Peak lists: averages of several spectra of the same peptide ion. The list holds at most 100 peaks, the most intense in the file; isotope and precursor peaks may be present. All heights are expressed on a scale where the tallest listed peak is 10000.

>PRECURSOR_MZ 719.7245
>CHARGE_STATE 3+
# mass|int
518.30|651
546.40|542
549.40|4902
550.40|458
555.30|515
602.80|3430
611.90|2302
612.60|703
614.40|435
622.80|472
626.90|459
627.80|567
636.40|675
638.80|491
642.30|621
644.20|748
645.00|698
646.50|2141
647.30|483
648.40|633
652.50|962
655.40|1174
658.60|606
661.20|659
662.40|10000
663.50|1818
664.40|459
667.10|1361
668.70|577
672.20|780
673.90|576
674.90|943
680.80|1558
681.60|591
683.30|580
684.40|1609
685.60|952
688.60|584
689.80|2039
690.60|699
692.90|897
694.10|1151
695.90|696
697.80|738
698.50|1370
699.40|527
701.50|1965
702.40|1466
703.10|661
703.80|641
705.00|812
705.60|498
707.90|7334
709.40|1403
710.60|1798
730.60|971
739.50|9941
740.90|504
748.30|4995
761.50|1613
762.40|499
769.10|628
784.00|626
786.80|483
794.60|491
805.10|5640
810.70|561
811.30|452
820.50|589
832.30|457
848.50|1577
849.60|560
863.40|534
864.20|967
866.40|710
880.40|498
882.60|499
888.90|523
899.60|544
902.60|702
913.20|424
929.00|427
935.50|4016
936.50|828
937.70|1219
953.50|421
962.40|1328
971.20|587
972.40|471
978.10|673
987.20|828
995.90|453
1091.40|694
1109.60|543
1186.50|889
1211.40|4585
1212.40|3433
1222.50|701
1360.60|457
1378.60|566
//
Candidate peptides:
1. AIVYAQSFQTISSVIPAFSK 0.99
Modified residues: none
Elemental formula: C101H157N23O29
Share of listed intensity explained: 46%
Species: Schizosaccharomyces pombe
Annotated peaks:
518.30 → b5
549.40 → y5
550.40 → y5 isotope
602.80 → b11-H2O^2
611.90 → b11^2
646.50 → b12-H2O^2 or b6
655.40 → b12^2
662.40 → y6
663.50 → y6 isotope
739.50 → b14-H2O^2
748.30 → b14^2
761.50 → y7
762.40 → y7 isotope
805.10 → b15^2
820.50 → y15^2
848.50 → y8
849.60 → y8 isotope
935.50 → y9
936.50 → y9 isotope
937.70 → y17^2
962.40 → b18^2
987.20 → y18^2
1109.60 → b10

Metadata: The sample was sourced from Schizosaccharomyces pombe. Tandem mass spectra were obtained by CID. Fragments were measured at unit resolution, so match them within 0.5 m/z.